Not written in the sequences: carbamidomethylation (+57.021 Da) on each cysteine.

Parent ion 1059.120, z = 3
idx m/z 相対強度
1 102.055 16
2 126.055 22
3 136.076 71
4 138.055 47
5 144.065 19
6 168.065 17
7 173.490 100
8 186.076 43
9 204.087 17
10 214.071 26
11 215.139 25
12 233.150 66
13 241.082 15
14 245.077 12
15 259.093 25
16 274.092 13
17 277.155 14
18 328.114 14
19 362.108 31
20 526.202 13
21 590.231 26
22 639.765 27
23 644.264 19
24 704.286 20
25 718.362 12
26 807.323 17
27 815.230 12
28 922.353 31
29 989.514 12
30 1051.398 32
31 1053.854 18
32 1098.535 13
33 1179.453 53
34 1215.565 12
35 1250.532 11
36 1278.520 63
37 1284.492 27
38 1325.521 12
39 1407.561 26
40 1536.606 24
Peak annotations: 233.150 [y2 +LT], 644.264 [b5], 807.323 [b6 +Y], 922.353 [b7 +D], 1051.398 [b8 +E], 526.202 [b8²⁺], 1179.453 [b9 +Q], 590.231 [b9²⁺], 1278.520 [b10 +V], 639.765 [b10²⁺], 1407.561 [b11 +E], 704.286 [b11²⁺], 1536.606 [b12 +E], 1284.492 [b21²⁺], 102.055 [y1-H2O], 215.139 [y2-H2O], 1325.521 [b22-NH3²⁺], 1250.532 [a10], 241.082 [internal-EE-H2O], 245.077 [internal-DE], 259.093 [internal-EE], 277.155 [internal-YI], 136.076 [immonium Y]
Possible identities: {"RQDEDYDEQVEESLQDEDDNDVYILT": "90%"}
Mods: none
Matched intensity: 60%
Bonds covered: 10 of 25
Species: Homo sapiens
Precursor neutral mass: 3174.338 Da
Peptide ends: one end was not made by the enzyme
Order taken from the database: R1-D5, S13-D21, V22-I24, L25-T26

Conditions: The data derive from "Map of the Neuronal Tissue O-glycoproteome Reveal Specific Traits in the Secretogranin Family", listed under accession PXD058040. Organism of origin: Homo sapiens. Sample details: strain: SH-SY5Y; material: conditioned culture medium (secretome); genotype: wild type; medium: serum-free RPMI. Protein cleavage by trypsin. Fragment spectra were generated by HCD and measured on Orbitrap Fusion.